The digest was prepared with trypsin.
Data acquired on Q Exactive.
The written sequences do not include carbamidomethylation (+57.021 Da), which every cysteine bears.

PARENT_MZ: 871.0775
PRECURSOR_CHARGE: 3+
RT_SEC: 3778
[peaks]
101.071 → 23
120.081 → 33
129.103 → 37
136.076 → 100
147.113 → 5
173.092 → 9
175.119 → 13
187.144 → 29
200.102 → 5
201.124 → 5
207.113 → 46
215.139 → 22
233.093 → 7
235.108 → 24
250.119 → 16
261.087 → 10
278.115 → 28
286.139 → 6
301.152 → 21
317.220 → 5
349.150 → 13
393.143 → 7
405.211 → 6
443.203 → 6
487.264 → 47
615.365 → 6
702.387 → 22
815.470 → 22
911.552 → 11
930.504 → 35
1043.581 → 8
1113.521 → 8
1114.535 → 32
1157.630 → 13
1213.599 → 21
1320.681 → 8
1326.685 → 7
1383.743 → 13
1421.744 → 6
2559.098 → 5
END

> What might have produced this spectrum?
AYNYDMFDGITYNIDISKPAGSR, 0.99

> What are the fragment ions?
imm(Y) 136.076, y5 487.264, a2 207.113, y9 930.504, imm(F) 120.081, int. IT-CO 187.144, int. YN 278.115, b2 235.108, y8 815.470, int. IT 215.139, y7 702.387, int. YN-CO 250.119, y1 175.119, y11 1157.630, b3 349.150, y12 1320.681, y10 1043.581, int. NYD 393.143, y13 1421.744, int. DGI 286.139, y6 615.365, int. IS 201.124

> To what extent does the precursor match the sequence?
Calculated m/z: 871.0760; error: +1.8 ppm.

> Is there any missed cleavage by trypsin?
It has none.